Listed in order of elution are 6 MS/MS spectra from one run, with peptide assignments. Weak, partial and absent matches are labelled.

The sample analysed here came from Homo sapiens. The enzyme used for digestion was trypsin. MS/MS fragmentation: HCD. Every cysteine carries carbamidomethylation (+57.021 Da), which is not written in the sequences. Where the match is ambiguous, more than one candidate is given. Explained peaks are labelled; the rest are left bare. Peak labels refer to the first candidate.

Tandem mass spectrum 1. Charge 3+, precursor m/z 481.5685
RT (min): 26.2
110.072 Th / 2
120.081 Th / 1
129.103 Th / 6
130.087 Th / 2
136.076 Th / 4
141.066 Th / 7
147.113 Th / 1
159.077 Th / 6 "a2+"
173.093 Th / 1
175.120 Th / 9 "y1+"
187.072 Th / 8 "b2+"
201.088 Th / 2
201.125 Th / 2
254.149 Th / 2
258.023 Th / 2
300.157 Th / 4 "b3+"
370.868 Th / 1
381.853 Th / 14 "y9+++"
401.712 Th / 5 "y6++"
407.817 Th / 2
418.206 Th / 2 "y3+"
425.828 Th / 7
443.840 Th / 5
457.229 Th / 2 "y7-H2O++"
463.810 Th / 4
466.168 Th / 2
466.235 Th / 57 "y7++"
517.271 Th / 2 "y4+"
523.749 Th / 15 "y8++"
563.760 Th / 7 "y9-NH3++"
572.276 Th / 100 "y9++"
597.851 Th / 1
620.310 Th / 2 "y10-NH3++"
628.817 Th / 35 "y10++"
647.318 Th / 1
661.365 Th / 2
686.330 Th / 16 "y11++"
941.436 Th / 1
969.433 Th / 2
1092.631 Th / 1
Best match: ADLPDQ(deam)REVNER
Confidence: very strong, 99%
Close rivals: -
Explained intensity: 82%; Neutral mass: 1441.684 Da

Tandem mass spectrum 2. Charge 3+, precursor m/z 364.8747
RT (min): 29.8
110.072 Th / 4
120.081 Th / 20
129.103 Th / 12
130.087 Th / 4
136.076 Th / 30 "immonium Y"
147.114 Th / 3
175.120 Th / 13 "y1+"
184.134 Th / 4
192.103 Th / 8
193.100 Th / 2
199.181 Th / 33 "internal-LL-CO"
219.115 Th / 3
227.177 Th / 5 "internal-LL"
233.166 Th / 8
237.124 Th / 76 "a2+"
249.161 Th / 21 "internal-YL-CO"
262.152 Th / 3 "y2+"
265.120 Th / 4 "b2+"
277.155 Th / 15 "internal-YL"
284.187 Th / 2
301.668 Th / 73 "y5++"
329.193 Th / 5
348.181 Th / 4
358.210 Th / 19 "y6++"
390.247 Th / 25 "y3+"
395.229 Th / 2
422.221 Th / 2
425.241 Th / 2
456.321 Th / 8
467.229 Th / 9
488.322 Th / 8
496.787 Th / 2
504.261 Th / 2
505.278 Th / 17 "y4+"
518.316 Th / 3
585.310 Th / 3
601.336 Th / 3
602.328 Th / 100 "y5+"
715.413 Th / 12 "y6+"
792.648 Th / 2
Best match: TYLLPDKSR
Confidence: very strong, 99%
Close rivals: -
Explained intensity: 78%; Neutral mass: 1091.602 Da

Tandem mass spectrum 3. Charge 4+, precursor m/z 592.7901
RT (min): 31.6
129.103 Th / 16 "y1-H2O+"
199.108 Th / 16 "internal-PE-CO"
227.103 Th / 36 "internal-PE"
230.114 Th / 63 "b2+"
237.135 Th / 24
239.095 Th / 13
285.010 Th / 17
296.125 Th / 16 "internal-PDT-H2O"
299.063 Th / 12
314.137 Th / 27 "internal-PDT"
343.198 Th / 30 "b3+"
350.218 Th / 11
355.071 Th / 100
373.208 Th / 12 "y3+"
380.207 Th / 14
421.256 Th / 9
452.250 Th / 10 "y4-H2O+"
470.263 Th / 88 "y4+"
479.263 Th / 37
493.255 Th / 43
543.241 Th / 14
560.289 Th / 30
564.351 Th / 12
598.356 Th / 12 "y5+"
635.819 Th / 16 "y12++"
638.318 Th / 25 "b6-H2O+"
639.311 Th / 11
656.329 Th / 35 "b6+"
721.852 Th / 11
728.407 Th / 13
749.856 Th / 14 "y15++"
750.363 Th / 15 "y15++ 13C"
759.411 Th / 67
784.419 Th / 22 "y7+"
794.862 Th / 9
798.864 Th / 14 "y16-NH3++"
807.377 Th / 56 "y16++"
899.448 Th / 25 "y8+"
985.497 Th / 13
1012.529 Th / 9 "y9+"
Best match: TQIPDTVN(deam)GGNSGNLDGEKPPEK
Confidence: moderate, 75%
Close rivals: TQIPDTVNGGN(deam)SGNLDGEKPPEK (very weak, 20%)
These differ only in where the modification sits.
Neutral mass: 2367.131 Da

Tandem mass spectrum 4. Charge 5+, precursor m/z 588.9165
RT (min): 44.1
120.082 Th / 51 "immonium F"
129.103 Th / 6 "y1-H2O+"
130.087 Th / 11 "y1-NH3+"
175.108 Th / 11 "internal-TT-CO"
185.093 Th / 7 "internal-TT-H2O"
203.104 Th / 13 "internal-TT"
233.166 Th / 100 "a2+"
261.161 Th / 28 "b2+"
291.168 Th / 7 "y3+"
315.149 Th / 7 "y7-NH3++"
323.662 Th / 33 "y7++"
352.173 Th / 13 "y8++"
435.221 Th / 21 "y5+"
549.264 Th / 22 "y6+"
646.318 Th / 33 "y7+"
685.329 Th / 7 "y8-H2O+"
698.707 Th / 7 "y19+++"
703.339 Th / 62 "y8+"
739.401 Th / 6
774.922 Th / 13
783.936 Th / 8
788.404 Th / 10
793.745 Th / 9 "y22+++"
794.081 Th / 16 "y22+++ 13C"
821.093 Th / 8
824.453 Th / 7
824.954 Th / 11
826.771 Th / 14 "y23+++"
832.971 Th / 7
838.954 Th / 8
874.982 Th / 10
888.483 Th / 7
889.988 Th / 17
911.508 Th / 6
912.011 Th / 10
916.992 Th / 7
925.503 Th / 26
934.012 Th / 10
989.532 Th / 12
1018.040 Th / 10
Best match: FITTVGIDFREKRVVYNAQGPNGSSGK
Confidence: strong, 90%
Close rivals: -
Explained intensity: 71%; Neutral mass: 2939.546 Da

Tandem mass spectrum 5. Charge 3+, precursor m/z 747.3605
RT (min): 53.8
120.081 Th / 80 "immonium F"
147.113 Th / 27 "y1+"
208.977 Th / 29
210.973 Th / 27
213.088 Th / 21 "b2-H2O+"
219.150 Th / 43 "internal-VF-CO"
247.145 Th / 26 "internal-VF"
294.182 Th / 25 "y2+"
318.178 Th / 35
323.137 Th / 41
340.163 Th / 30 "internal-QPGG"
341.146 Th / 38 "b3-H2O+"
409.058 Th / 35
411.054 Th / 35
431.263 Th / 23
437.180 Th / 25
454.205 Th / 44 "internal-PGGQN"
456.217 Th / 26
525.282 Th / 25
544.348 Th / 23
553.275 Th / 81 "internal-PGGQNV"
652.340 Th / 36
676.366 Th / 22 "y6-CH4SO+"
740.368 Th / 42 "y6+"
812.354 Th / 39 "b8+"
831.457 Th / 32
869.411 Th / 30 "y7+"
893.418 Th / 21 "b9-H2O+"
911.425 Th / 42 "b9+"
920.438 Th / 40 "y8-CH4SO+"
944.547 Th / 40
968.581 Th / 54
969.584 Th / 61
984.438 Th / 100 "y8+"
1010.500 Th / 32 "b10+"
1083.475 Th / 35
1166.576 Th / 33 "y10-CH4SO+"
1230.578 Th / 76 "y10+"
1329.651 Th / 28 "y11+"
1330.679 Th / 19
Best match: ETQPGGQNVVFVDEGEM(ox)IFK
Confidence: strong, 90%
Close rivals: -
Explained intensity: 60%; Neutral mass: 2239.060 Da

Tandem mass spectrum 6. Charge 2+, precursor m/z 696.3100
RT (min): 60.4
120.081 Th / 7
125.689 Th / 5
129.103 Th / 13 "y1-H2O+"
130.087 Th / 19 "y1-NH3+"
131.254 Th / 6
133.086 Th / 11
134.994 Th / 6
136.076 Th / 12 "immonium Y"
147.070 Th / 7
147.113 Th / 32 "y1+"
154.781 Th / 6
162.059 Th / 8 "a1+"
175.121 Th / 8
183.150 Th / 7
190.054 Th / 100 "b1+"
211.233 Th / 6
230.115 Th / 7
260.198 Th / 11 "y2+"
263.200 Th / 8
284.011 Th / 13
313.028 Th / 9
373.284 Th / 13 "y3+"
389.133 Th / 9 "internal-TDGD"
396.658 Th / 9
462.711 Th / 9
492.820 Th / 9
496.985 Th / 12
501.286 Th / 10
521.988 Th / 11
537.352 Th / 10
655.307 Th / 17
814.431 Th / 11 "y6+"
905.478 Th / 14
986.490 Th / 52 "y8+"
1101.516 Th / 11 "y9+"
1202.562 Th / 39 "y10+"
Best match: (ac)-M(ox)TDGDYDYLIK
Confidence: very strong, 99%
Close rivals: -
Explained intensity: 62%; Neutral mass: 1390.605 Da